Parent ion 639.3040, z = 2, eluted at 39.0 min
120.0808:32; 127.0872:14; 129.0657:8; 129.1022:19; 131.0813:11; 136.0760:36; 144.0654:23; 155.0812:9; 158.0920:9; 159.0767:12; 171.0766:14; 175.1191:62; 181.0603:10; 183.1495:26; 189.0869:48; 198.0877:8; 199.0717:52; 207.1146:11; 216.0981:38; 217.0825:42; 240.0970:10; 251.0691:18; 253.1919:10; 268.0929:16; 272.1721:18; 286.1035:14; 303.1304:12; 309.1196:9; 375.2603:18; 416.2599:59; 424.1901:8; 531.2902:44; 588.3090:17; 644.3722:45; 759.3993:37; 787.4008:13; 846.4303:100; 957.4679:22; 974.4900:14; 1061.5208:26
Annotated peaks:
y1 +R 175.1191
y4 +AAV 416.2599
y5 +D 531.2902
y6 +I 644.3722
y7 +D 759.3993
y8 +S 846.4303
y9 +Q 974.4900
y10 +S 1061.5208
b2 +DT 217.0825
y1-NH3 158.0920
y9-NH3 957.4679
b2-H2O 199.0717
b3-H2O 286.1035
a2 189.0869
internal SQ-H2O 198.0877
internal SQ 216.0981
internal SQS 303.1304
Peptide call: DTSQSDIDAAVR (0.99)
Modified residues: none
Formula: C50H84N16O23
Mass error: +3.1 ppm
Cleavages seen: 8 of 11
Source protein: Beta-glucosidase (GCM10007049_19070, A0A918PXD9)
Protein's organism: Echinicola pacifica
Measured neutral mass: 1276.593 Da

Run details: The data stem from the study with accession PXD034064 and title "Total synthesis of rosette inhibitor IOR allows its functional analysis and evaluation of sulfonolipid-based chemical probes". The proteins had been digested by trypsin.